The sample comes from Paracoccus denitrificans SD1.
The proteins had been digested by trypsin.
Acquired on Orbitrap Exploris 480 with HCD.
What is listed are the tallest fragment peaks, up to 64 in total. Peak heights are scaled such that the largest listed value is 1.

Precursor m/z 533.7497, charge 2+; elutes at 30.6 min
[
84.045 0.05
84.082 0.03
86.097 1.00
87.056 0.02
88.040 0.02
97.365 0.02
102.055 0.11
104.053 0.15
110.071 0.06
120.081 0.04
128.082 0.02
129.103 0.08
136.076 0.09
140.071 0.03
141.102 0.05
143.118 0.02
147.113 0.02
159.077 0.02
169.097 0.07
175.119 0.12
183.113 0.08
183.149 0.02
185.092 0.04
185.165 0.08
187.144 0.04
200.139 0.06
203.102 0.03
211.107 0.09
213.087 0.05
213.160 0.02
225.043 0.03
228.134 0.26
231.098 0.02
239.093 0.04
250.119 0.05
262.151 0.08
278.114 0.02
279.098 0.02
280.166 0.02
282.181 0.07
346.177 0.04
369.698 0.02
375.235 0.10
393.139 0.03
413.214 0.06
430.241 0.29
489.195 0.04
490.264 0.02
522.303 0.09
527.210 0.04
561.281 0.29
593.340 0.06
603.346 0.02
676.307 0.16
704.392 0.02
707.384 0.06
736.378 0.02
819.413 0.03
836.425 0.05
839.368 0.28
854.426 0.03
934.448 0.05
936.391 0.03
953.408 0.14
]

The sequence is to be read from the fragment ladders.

With m/z 533.7497 and charge 2+, the precursor has a neutral mass of 1065.485 Da.

y series from the C-terminal end, starting value H2O + H+ (19.018):
y1 175.119: +156.101 = R
y ion 430.241: +255.122 = an open gap
y ion 561.281: +131.040 = M
y ion 676.307: +115.026 = D
y ion 839.368: +163.061 = Y
y ion 953.408: +114.040 = N
Mass difference, last y ion to MH+: 113.08 = L/I

Reading, N- to C-terminus: LNYDM{255.122}R (unresolved stretches are given as masses). Leu and Ile weigh the same, so both are written L.

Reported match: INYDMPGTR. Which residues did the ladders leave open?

255.122 Da is PGT, whose residues add up to 255.122.
Peptide mass: 1065.491 Da (calculated).

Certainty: 0.90
Assignments: imm L/I = 86.097 | imm N = 87.056 | imm D = 88.040 | imm M = 104.053 | imm Y = 136.076 | int(GT) = 159.077 | y1+ = 175.119 | a2+ = 200.139 | b2-NH3+ = 211.107 | b2+ = 228.134 | int(NY-CO) = 250.119 | int(NY) = 278.114 | int(YD) = 279.098 | int(NYD) = 393.139 | y4-NH3+ = 413.214 | y4+ = 430.241 | b4-NH3+ = 489.195 | y5+ = 561.281 | y6+ = 676.307 | y7+ = 839.368 | y8-NH3+ = 936.391 | y8+ = 953.408